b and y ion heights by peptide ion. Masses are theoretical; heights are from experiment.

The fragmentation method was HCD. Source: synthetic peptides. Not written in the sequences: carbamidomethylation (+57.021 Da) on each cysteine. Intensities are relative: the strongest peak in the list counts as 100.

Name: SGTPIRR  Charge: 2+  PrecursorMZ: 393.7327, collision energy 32
145.06/27.00 = b_2+
175.12/100.00 = y_1+
246.11/16.00 = b_3+
271.18/52.00 = y_4++
321.71/9.00 = y_5++
331.22/5.00 = y_2+
350.22/12.00 = y_6++
444.30/4.00 = y_3+
541.36/36.01 = y_4+
612.35/14.00 = b_6+
642.40/2.00 = y_5+
699.43/3.00 = y_6+

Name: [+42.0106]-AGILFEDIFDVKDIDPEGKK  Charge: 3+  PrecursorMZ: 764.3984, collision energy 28
147.11/4.00 = y_1+
171.08/2.00 = b_2+
284.16/56.98 = b_3+
332.23/3.00 = y_3+
397.24/20.00 = b_4+
544.31/3.00 = b_5+
558.32/28.00 = y_5+
695.86/2.00 = y_12++
752.41/7.00 = y_13++
786.44/5.00 = y_7+
809.92/11.00 = y_14++
874.44/24.00 = y_15++
901.46/6.00 = y_8+
947.98/68.02 = y_16++
1004.52/100.00 = y_17++
1029.56/5.00 = y_9+
1089.57/5.00 = y_19++
1128.63/4.00 = y_10+
1243.65/5.00 = y_11+
1390.73/4.00 = y_12+

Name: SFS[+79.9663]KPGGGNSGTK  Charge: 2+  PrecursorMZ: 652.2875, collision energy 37
147.11/9.00 = y_1+
235.11/1.00 = b_2+
248.16/4.00 = y_2+
305.18/3.00 = y_3+
387.69/5.00 = y_9++
392.21/3.00 = y_4+
402.11/2.00 = b_3+
451.74/7.00 = y_10++
506.26/3.00 = y_5+
563.28/2.00 = y_6+
620.30/6.00 = y_7+
677.32/11.00 = y_8+
774.37/100.00 = y_9+
902.47/7.00 = y_10+

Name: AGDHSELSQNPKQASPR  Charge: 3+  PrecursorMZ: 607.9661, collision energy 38
129.07/4.00 = b_2+
175.12/10.00 = y_1+
244.09/2.00 = b_3+
272.17/13.00 = y_2+
343.70/9.00 = y_6++
355.66/2.00 = b_7++
359.20/12.00 = y_3+
381.15/18.01 = b_4+
392.23/29.00 = y_7++
399.17/4.00 = b_8++
430.24/41.99 = y_4+
449.25/5.00 = y_8++
468.18/14.00 = b_5+
513.28/2.00 = y_9++
556.79/10.00 = y_10++
558.30/100.00 = y_5+
597.23/23.00 = b_6+
613.34/8.00 = y_11++
677.86/5.00 = y_12++
686.39/24.00 = y_6+
710.31/25.00 = b_7+
721.37/15.00 = y_13++
783.45/73.00 = y_7+
789.90/2.00 = y_14++
797.34/12.00 = b_8+
897.49/18.01 = y_8+
925.40/8.00 = b_9+
1025.55/4.00 = y_9+
1039.44/8.00 = b_10+
1112.58/8.00 = y_10+
1225.66/2.00 = y_11+

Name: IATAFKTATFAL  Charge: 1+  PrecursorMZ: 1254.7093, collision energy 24
357.21/4.00 = b_4+
504.28/16.00 = b_5+
632.38/18.99 = b_6+
733.42/31.01 = b_7+
751.43/12.00 = y_7+
804.46/42.99 = b_8+
898.50/9.00 = y_8+
905.51/42.99 = b_9+
969.54/4.00 = y_9+
1052.58/100.00 = b_10+
1070.59/6.00 = y_10+
1123.61/85.01 = b_11+
1141.63/3.00 = y_11+

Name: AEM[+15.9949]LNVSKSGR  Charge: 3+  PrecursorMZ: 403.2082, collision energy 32
175.12/9.00 = y_1+
201.09/24.00 = b_2+
224.14/3.00 = y_4++
232.14/9.00 = y_2+
267.65/9.00 = y_5++
317.19/10.00 = y_6++
319.17/56.98 = y_3+
348.12/6.00 = b_3+
374.21/27.00 = y_7++
430.75/34.01 = y_8++
447.27/31.01 = y_4+
461.21/2.00 = b_4+
504.27/23.00 = y_9++
534.30/100.00 = y_5+
568.79/4.00 = y_10++
575.25/1.00 = b_5+
633.37/40.99 = y_6+
747.41/58.01 = y_7+
860.49/18.01 = y_8+

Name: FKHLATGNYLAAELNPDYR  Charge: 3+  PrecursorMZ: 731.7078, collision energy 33
175.12/10.00 = y_1+
275.63/5.00 = y_4++
276.17/4.00 = b_2+
332.66/1.00 = y_5++
338.18/100.00 = y_2+
413.23/4.00 = b_3+
435.24/7.00 = b_8++
453.21/4.00 = y_3+
516.77/23.00 = b_9++
526.31/6.00 = b_4+
550.26/52.00 = y_4+
573.31/18.01 = b_10++
597.35/7.00 = b_5+
608.83/16.00 = b_11++
644.35/11.00 = b_12++
664.30/52.98 = y_5+
698.40/5.00 = b_6+
708.87/9.00 = b_13++
755.42/1.00 = b_7+
777.39/50.98 = y_6+
869.46/14.00 = b_8+
906.43/39.99 = y_7+
959.48/3.00 = y_17++
977.47/62.01 = y_8+
1032.53/24.00 = b_9+
1048.51/73.00 = y_9+
1145.61/7.00 = b_10+
1161.59/8.00 = y_10+
1216.65/5.00 = b_11+
1287.68/1.00 = b_12+
1416.73/3.00 = b_13+

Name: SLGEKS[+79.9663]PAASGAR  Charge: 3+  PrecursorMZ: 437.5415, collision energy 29
175.12/32.01 = y_1+
195.61/5.00 = y_4++
201.12/42.99 = b_2+
258.14/11.00 = b_3+
303.18/22.00 = y_3+
315.17/21.00 = y_7++
390.21/73.00 = y_4+
461.25/100.00 = y_5+
462.72/21.00 = y_9++
515.28/7.00 = b_5+
532.28/15.00 = y_6+
555.75/68.02 = y_11++
629.34/99.02 = y_7+
796.33/9.00 = y_8+

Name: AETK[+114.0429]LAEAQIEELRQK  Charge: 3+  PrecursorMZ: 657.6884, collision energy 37
147.11/8.00 = y_1+
201.09/50.98 = b_2+
302.13/4.00 = b_3+
401.72/4.00 = y_6++
431.27/13.00 = y_3+
544.27/7.00 = b_4+
544.36/34.01 = y_4+
557.81/5.00 = y_9++
622.34/8.00 = y_10++
657.36/16.00 = b_5+
657.85/13.00 = y_11++
673.40/41.99 = y_5+
714.40/16.00 = y_12++
728.39/14.00 = b_6+
802.44/100.00 = y_6+
857.44/8.00 = b_7+
915.53/77.00 = y_7+
1043.58/17.00 = y_8+
1056.53/4.00 = b_9+
1114.62/27.00 = y_9+
1243.66/17.00 = y_10+
1314.70/21.00 = y_11+
1427.79/13.00 = y_12+

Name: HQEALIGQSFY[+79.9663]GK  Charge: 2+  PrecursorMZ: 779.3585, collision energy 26
147.11/11.00 = y_1+
204.13/18.99 = y_2+
266.12/75.00 = b_2+
395.17/20.00 = b_3+
447.16/27.00 = y_3+
466.20/23.00 = b_4+
490.22/3.00 = y_8++
579.29/41.99 = b_5+
594.23/10.00 = y_4+
681.26/36.01 = y_5+
692.37/66.02 = b_6+
706.31/3.00 = b_12++
710.83/29.00 = y_12++
749.39/4.00 = b_7+
866.34/100.00 = y_7+
877.45/20.00 = b_8+
964.48/13.00 = b_9+
979.43/47.00 = y_8+
1092.51/23.00 = y_9+
1111.55/9.00 = b_10+
1163.55/31.01 = y_10+
1292.59/49.00 = y_11+
1354.58/15.00 = b_11+
1411.60/10.00 = b_12+
1420.65/3.00 = y_12+

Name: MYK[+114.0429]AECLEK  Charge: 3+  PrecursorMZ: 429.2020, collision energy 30
147.11/39.99 = y_1+
269.13/6.00 = b_3++
275.14/4.00 = y_4++
276.16/22.00 = y_2+
295.11/10.00 = b_2+
389.24/26.00 = y_3+
496.25/18.01 = y_7++
537.25/5.00 = b_3+
549.27/91.99 = y_4+
577.78/17.00 = y_8++
608.29/4.00 = b_4+
678.31/35.01 = y_5+
737.33/2.00 = b_5+
749.35/100.00 = y_6+
991.49/5.00 = y_7+

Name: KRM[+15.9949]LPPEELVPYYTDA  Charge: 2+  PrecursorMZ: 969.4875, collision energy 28
205.08/3.00 = y_2+
306.13/6.00 = y_3+
469.19/13.00 = y_4+
499.26/6.00 = b_8++
545.32/9.00 = b_4+
555.80/18.01 = b_9++
605.34/28.00 = b_10++
632.26/4.00 = y_5+
642.38/3.00 = b_5+
653.86/7.00 = b_11++
729.31/100.00 = y_6+
735.39/13.00 = b_12++
816.93/21.00 = b_13++
828.38/8.00 = y_7+
867.45/8.00 = b_14++
868.47/4.00 = b_7+
924.96/18.01 = b_15++
941.46/2.00 = y_8+
997.51/5.00 = b_8+
1110.60/9.00 = b_9+
1209.67/77.98 = b_10+
1469.78/2.00 = b_12+

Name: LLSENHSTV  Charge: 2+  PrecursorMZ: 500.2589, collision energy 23
118.09/3.00 = y_1+
219.13/2.00 = y_2+
227.18/38.99 = b_2+
314.21/3.00 = b_3+
387.17/4.00 = y_7++
441.72/5.00 = b_8++
443.22/2.00 = y_4+
443.72/5.00 = y_8++
557.27/4.00 = y_5+
686.31/4.00 = y_6+
773.34/100.00 = y_7+
781.38/2.00 = b_7+
882.43/3.00 = b_8+
886.43/12.00 = y_8+